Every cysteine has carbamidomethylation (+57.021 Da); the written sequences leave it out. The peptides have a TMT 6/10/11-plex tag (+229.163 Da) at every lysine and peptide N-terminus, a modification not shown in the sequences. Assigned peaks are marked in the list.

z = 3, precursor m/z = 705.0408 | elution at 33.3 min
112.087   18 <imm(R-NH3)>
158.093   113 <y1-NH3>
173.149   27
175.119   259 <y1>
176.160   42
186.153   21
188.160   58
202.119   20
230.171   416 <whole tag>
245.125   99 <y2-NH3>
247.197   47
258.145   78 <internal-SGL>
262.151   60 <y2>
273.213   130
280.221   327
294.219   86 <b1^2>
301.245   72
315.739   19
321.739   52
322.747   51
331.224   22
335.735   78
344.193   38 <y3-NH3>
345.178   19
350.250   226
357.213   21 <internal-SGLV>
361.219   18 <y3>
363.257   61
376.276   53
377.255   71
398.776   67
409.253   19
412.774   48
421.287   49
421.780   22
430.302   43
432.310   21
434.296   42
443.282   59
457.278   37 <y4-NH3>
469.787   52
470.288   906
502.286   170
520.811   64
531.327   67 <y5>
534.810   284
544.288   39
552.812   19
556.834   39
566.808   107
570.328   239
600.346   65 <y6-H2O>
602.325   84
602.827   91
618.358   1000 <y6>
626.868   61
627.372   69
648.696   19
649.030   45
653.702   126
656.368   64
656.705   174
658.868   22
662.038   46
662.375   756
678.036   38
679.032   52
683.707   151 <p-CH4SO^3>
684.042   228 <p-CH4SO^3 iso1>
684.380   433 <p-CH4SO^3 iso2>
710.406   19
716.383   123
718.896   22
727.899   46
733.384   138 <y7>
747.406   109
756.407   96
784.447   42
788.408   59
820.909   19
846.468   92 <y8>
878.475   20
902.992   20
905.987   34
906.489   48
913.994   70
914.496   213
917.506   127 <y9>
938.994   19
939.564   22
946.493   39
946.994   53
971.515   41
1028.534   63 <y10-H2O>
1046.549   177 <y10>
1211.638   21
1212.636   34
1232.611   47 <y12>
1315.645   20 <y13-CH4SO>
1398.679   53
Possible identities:
- KM(ox)M(ox)ADEALDSGLVSR	99%
Modifications: oxidation on M2 and oxidation on M3
Elemental formula: C82[13C]8H155N21[15N]2O30S2
Calculated mass: 2112.0961 Da
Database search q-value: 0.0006
Species: Mus musculus
Measured neutral mass: 2112.101 Da
Order not shown by the fragments: A4-D5, G11-L12

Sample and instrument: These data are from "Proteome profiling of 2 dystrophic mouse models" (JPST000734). The sample comes from Mus musculus. Sample details: strain: C57BL/6 background; material: tibialis anterior muscle; health: mixed: healthy and Duchenne muscular dystrophy models; time: 80 weeks of age; multiplexed genotypes: wild type, mdx, mdx52 (3 mice each); fraction: IEF fraction 53. Peptides were produced with trypsin as the protease. Mass spectrometer: Q Exactive. Fragmentation method: HCD.